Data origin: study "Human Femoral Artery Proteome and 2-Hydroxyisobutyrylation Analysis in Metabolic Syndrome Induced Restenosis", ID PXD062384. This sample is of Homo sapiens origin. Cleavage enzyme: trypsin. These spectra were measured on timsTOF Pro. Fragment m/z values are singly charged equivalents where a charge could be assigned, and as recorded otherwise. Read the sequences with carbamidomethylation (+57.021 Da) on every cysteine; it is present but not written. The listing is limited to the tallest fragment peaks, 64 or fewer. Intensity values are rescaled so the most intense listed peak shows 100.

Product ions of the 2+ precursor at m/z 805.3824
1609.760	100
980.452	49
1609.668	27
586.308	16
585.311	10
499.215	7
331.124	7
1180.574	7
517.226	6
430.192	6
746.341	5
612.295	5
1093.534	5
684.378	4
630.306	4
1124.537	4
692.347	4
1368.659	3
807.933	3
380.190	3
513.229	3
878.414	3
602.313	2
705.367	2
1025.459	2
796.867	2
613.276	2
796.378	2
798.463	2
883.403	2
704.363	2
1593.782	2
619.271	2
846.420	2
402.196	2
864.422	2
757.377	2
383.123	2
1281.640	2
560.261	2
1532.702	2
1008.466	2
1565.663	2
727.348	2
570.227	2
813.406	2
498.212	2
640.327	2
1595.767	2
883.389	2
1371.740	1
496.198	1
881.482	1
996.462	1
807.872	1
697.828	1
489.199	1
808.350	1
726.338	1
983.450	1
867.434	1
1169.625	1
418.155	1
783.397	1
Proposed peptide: SQDVSIPHCPAGWR
Confidence in the match: secure, 99%
Modified residues: only the fixed ones
Theoretical neutral mass: 1608.7467 Da
Share of listed intensity explained: 67%
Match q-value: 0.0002
Protein: Collagen alpha-2(IV) chain (COL4A2, P08572)
Residues: 1604-1617
Protein's organism: Homo sapiens
Measured neutral mass: 1608.750 Da
Order not shown by the fragments: S1-Q2, P10-R14
Peak identities: y5 586.308, y6 +C 746.341, y7 +H 883.403, y8 +P 980.452, y9 +I 1093.534, y10 +S 1180.574, y11++ +V 640.327, y12++ +D 697.828, b3 +SQD 331.124, b4 +V 430.192, b5 +S 517.226, b6 +I 630.306, b8 +PH 864.422, b5-H2O 499.215, b6-H2O 612.295, b6-NH3 613.276, b8-H2O 846.420, a4 402.196, a6 602.313, precursor-H2O++ 796.378, precursor-NH3++ 796.867, precursor 1609.760